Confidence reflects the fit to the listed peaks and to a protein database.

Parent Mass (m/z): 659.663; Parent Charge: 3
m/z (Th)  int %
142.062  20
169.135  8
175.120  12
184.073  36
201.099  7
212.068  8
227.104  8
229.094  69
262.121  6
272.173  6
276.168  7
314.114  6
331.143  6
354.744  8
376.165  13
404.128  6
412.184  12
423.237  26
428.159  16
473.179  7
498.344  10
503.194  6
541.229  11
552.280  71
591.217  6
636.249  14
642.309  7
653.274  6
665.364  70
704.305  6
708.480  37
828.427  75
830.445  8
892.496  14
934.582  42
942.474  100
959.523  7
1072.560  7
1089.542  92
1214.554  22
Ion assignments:
| m/z | ion |
|---|---|
| 175.120 | y1+ +R |
| 272.173 | y2+ +P |
| 498.344 | y4+ +LI |
| 708.480 | y6+ +PI |
| 354.744 | y6++ |
| 934.582 | y8+ +PE |
| 404.128 | b3+ +(cam)-GEC(cam) |
| 503.194 | b4+ +V |
Assignment: (cam)-GEC(cam)VPGEQEPEPILIPR (prob. 35%)
Neutral mass: 1975.967 Da

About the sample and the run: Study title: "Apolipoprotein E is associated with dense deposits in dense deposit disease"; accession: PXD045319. Sample from Homo sapiens. Sample details: material: laser-microdissected glomeruli (FFPE kidney biopsy); clinical group: dense deposit disease. Digestion protease: trypsin.